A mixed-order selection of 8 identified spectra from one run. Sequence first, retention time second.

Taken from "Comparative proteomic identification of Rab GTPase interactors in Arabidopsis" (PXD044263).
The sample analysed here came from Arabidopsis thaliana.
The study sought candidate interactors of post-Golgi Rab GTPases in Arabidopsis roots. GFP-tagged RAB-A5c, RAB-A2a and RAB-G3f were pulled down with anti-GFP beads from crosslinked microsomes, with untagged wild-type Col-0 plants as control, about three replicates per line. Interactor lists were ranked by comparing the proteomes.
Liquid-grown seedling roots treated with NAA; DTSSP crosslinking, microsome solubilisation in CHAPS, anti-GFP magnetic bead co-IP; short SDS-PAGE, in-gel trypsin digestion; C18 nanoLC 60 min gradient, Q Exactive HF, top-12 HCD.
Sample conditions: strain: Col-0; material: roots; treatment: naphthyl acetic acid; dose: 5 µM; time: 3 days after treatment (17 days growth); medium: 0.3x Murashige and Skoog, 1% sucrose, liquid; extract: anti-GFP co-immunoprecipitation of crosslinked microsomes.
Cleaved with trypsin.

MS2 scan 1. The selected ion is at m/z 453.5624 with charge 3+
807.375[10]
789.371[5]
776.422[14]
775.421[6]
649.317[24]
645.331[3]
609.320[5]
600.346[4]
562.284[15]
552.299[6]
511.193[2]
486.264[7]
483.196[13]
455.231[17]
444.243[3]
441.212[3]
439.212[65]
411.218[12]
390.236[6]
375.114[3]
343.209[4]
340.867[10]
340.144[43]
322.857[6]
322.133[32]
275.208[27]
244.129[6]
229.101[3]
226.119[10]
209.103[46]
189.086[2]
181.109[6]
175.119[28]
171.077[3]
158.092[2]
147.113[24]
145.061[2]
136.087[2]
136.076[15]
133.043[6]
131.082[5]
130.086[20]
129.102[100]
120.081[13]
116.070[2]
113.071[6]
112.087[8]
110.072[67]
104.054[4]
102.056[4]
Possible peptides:
#1 HAMVLGTSGDDKK: 99%
Annotated peaks: 104.054: Imm-M; 110.072: Imm-H; 129.102: y1-H2O+; 130.086: y1-NH3+; 145.061: internal-SG; 147.113: y1+; 171.077: internal-TS-H2O; 181.109: a2+; 189.086: internal-TS; 209.103: b2+; 244.129: y4-H2O++; 275.208: y2+; 322.133: b3-H2O+; 340.144: b3+; 375.114: internal-SGDD; 390.236: y3+; 411.218: a4+; 439.212: b4+; 552.299: b5+; 562.284: y5+; 609.320: b6+; 649.317: y6+; 789.371: y8-H2O+
RT (min): 23.0

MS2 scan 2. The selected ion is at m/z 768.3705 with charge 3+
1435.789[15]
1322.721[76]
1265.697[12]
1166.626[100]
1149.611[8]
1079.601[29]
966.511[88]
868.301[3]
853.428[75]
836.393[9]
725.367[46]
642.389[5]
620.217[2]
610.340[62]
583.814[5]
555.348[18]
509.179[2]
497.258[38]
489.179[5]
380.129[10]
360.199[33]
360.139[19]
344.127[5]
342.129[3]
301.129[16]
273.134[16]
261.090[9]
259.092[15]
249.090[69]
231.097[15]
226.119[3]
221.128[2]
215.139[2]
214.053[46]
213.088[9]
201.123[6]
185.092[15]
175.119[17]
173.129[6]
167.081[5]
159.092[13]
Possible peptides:
#1 TM(ox)METEEIGVSILQDLHGQR: 95%
Annotated peaks: 173.129: internal-SI-CO; 175.119: y1+; 185.092: b2-CH4SO+; 201.123: internal-SI; 213.088: internal-ET-H2O; 231.097: internal-ET; 249.090: b2+; 259.092: internal-EE; 261.090: internal-ME; 342.129: internal-ETE-H2O; 360.139: internal-ETE; 360.199: y3+; 380.129: b3+; 489.179: internal-ETEE; 497.258: y4+; 509.179: b4+; 583.814: y10++; 610.340: y5+; 725.367: y6+; 836.393: y7-NH3+; 853.428: y7+; 868.301: b7+; 966.511: y8+; 1079.601: y9+; 1149.611: y10-NH3+; 1166.626: y10+; 1265.697: y11+; 1322.721: y12+; 1435.789: y13+
RT (min): 77.1

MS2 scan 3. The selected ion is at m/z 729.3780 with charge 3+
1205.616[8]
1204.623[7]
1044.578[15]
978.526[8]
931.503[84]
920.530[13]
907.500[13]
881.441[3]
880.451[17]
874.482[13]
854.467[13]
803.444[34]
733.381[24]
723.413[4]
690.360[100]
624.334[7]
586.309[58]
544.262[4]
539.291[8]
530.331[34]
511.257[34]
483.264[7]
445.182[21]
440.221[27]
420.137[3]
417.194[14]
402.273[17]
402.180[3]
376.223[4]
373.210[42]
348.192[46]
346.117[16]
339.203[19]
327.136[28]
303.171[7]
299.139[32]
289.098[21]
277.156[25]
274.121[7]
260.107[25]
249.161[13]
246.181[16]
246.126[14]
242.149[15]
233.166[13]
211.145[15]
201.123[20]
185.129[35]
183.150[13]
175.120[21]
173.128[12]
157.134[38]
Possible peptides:
#1 ALYYIVMQC(cam)LGAIC(cam)GAGVVK: 99%
Annotated peaks: 157.134: a2+; 173.128: y3++; 185.129: b2+; 242.149: internal-LGA; 246.126: internal-C(cam)L-CO; 246.181: y2+; 249.161: internal-LY-CO; 260.107: internal-MQ; 274.121: internal-C(cam)L; 277.156: internal-LY; 289.098: internal-QC(cam); 299.139: internal-YY-CO; 327.136: internal-YY; 346.117: internal-C(cam)GAG; 348.192: b3+; 376.223: internal-YIV; 402.180: internal-QC(cam)L; 402.273: y4+; 420.137: internal-MQC(cam); 440.221: internal-LYY; 483.264: a4+; 511.257: b4+; 530.331: y6+; 539.291: internal-YYIV; 624.334: b5+; 690.360: y7+; 723.413: b6+; 803.444: y8+; 874.482: y9+; 931.503: y10+; 1044.578: y11+; 1204.623: y12+; 1205.616: y12+ M+1
RT (min): 95.6

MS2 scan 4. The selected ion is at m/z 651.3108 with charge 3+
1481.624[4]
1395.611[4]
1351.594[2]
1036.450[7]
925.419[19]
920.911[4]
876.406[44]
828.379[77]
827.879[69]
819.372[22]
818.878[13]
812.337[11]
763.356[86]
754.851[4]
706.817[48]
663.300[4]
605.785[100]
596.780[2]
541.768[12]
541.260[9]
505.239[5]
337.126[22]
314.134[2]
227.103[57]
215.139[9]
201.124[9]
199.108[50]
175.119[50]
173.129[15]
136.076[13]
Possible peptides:
#1 LSPEISDERLC(cam)FSQDR: 99%
Annotated peaks: 173.129: a2+; 175.119: y1+; 199.108: internal-PE-CO; 201.124: b2+; 227.103: internal-PE; 314.134: internal-SPE; 505.239: y4+; 541.260: y8++; 596.780: y9-H2O++; 605.785: y9++; 663.300: y10++; 706.817: y11++; 754.851: y12-NH3++; 763.356: y12++; 812.337: y6+; 818.878: y13-H2O++; 819.372: y13-NH3++; 827.879: y13++; 828.379: y13++ M+1; 876.406: y14++; 925.419: y7+
RT (min): 54.2

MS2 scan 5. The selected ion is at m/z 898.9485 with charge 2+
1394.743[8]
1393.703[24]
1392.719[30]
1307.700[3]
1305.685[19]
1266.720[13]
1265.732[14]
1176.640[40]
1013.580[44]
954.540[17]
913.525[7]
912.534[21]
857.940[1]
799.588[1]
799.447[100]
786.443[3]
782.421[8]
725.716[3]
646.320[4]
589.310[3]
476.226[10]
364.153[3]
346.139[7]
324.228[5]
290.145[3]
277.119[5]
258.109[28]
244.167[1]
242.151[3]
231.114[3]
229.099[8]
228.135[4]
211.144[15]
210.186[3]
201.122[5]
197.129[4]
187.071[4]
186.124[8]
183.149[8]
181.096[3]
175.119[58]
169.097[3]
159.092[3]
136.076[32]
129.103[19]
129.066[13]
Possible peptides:
#1 AGEFSEYTLPLLWDR: 99%
Annotated peaks: 129.066: b2+; 136.076: Imm-Y; 159.092: Imm-W; 175.119: y1+; 183.149: internal-LP-CO; 187.071: internal-GE; 211.144: internal-LP; 258.109: b3+; 277.119: internal-EF; 290.145: y2+; 324.228: internal-LPL; 346.139: internal-EFS-H2O; 364.153: internal-EFS; 476.226: y3+; 589.310: y4+; 782.421: y6-NH3+; 799.447: y6+; 912.534: y7+; 1013.580: y8+; 1176.640: y9+; 1305.685: y10+; 1392.719: y11+
RT (min): 88.9

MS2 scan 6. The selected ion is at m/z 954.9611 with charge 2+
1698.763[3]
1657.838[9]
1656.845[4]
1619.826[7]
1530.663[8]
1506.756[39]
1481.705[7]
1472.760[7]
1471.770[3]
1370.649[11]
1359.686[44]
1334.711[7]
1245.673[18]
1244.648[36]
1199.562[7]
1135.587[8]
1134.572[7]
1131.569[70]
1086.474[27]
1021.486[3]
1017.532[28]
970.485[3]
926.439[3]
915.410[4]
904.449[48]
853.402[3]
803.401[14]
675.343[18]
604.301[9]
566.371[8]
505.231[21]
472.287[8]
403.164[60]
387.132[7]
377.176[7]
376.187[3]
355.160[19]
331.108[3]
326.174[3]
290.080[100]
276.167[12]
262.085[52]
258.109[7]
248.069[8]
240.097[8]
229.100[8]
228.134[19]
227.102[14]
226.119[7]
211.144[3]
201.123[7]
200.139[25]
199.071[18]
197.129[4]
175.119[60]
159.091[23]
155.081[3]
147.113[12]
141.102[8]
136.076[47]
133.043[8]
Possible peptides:
#1 C(cam)ELFDINLTQAVQSDR: 99%
Annotated peaks: 133.043: a1+; 175.119: y1+; 200.139: internal-IN-CO; 228.134: internal-IN; 262.085: a2+; 290.080: b2+; 376.187: internal-LFD; 377.176: y3+; 403.164: b3+; 505.231: y4+; 604.301: y5+; 675.343: y6+; 803.401: y7+; 904.449: y8+; 1017.532: y9+; 1131.569: y10+; 1244.648: y11+; 1359.686: y12+; 1506.756: y13+; 1619.826: y14+
RT (min): 77.3

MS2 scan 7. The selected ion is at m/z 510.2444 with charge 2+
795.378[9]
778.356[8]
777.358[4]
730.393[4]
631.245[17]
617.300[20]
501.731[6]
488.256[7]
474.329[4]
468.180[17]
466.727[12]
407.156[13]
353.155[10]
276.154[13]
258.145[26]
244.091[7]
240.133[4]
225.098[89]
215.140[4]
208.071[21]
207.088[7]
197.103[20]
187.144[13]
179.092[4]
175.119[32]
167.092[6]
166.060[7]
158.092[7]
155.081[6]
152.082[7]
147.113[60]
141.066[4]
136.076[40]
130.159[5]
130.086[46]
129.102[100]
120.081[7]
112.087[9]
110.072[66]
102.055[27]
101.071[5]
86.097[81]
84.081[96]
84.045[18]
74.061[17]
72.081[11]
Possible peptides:
#1 SHQDYLEK: 99%
Annotated peaks: 84.045: Imm-E-H2O; 84.081: Imm-K-NH3; 86.097: Imm-L/I; 101.071: Imm-Q; 102.055: Imm-E; 110.072: Imm-H; 129.102: y1-H2O+; 130.086: y1-NH3+; 136.076: Imm-Y; 147.113: y1+; 197.103: a2+; 207.088: b2-H2O+; 225.098: b2+; 244.091: internal-QD; 258.145: y2-H2O+; 276.154: y2+; 353.155: b3+; 407.156: internal-QDY; 466.727: y7++; 468.180: b4+; 501.731: precursor-NH3++; 631.245: b5+; 778.356: y6-NH3+; 795.378: y6+
RT (min): 22.1

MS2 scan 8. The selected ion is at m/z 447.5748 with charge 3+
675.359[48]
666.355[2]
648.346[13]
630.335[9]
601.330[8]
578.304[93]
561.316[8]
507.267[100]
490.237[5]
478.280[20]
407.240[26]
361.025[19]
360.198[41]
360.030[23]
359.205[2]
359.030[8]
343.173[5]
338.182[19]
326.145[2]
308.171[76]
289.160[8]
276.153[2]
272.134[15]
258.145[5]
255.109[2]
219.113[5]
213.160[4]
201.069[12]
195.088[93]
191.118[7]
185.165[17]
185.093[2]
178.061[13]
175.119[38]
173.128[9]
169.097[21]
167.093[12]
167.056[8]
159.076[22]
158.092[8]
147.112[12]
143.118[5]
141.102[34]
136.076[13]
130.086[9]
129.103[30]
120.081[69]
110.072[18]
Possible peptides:
#1 GHIVATSPAFANR: 99%
Annotated peaks: 110.072: Imm-H; 120.081: Imm-F; 141.102: internal-PA-CO; 158.092: y1-NH3+; 167.093: a2+; 169.097: internal-PA; 175.119: y1+; 185.093: internal-SP; 185.165: internal-IV-CO; 191.118: internal-AF-CO; 195.088: b2+; 213.160: internal-IV; 219.113: internal-AF; 272.134: y2-NH3+; 289.160: y2+; 308.171: b3+; 338.182: y6++; 343.173: y3-NH3+; 360.198: y3+; 407.240: b4+; 478.280: b5+; 490.237: y4-NH3+; 507.267: y4+; 561.316: b6-H2O+; 578.304: y5+; 648.346: b7-H2O+; 666.355: b7+; 675.359: y6+
RT (min): 36.8